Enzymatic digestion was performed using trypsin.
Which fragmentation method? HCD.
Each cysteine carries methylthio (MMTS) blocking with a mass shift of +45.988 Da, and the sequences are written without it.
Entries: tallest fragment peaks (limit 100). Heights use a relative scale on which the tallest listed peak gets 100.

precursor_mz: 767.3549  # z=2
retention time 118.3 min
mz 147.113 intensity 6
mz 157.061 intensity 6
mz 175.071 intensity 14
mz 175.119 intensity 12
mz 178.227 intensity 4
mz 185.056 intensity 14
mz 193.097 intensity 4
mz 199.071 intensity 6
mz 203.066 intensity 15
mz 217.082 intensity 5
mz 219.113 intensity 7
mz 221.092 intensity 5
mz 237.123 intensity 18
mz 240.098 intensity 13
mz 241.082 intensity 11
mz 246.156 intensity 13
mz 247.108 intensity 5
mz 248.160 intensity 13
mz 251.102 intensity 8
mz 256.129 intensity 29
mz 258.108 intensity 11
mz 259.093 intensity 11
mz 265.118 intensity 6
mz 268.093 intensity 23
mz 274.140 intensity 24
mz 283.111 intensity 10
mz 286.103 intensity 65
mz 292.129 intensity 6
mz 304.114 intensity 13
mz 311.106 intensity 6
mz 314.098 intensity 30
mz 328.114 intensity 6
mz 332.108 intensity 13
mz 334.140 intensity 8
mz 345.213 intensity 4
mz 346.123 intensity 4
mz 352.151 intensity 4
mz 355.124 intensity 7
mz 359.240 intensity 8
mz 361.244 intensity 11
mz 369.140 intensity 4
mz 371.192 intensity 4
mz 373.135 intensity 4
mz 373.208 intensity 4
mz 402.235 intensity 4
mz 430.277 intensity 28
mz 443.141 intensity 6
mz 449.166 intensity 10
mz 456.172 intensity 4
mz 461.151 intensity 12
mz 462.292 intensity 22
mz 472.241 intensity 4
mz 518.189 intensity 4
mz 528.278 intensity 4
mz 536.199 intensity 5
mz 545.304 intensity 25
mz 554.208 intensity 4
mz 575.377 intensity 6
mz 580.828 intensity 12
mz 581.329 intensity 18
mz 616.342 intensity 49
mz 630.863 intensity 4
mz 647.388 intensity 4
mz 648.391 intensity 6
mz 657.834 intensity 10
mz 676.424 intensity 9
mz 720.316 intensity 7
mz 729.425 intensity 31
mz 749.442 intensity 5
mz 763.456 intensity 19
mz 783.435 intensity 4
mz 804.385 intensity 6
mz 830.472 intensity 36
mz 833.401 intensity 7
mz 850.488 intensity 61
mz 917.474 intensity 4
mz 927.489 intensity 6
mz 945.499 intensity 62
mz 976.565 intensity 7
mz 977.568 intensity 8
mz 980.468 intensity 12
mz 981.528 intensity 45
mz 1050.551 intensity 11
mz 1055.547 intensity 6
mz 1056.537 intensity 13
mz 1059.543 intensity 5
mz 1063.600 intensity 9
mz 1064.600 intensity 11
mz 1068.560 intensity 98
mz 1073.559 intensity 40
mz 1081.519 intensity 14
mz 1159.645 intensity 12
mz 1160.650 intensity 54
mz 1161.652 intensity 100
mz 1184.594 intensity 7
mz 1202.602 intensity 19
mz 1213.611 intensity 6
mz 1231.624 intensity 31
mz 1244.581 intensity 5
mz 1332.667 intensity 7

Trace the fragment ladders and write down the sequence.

Precursor m/z 767.3549, charge 2+, neutral mass 1532.695 Da.

For the y series, read from the C-terminus and start from water plus a proton (19.018):
y1 175.119: +156.101 = R
y2 246.156: +71.037 = A
y3 359.240: +113.084 = L/I
y4 430.277: +71.037 = A
y5 545.304: +115.027 = D
y6 616.342: +71.038 = A
y7 729.425: +113.083 = L/I
y8 830.472: +101.047 = T
y9 945.499: +115.027 = D
y10 1073.559: +128.060 = Q
y11 1202.602: +129.043 = E
Spacing between the final y ion and MH+: 331.10 = residues not identified by this step

Start at 1.007 (a proton) and follow the b series from the N-terminus:
b2 203.066: +202.059 = possibly A + M, or D + S
b3 332.108: +129.042 = E
b4 461.151: +129.043 = E

These steps get as far as (202.059 Da)EEQDTLADALAR, leaving the gaps open. L is written for L/I.

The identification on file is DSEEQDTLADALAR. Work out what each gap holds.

- DS: calculated 202.059, observed 202.059
The whole peptide comes to 1532.695 Da, against 1532.695 measured.

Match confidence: 99%
What each peak is: a2+ = 175.071; y1+ = 175.119; b2-H2O+ = 185.056; b2+ = 203.066; y2+ = 246.156; int. ADA = 258.108; a3+ = 304.114; b3-H2O+ = 314.098; int. SEE-H2O = 328.114; b3+ = 332.108; int. SEE = 346.123; int. EQD-H2O = 355.124; y3+ = 359.240; int. LADA = 371.192; int. EQD = 373.135; y4+ = 430.277; b4-H2O+ = 443.141; b4+ = 461.151; y5-NH3+ = 528.278; y5+ = 545.304; y6+ = 616.342; y7+ = 729.425; y8+ = 830.472; y9-H2O+ = 927.489; y9+ = 945.499; y10-H2O+ = 1055.547; y10-NH3+ = 1056.537; y10+ = 1073.559; y11-H2O+ = 1184.594; y11+ = 1202.602
Probably mixed in: DSTYSMSSTLTLTK [z=2] - y1+ = 147.113; y2+ = 248.160; y3+ = 361.244; y4+ = 462.292; b5+ = 554.208; y5+ = 575.377; y6+ = 676.424; y7+ = 763.456; y8+ = 850.488; y9+ = 981.528; y10+ = 1068.560; y11+ = 1231.624; y12+ = 1332.667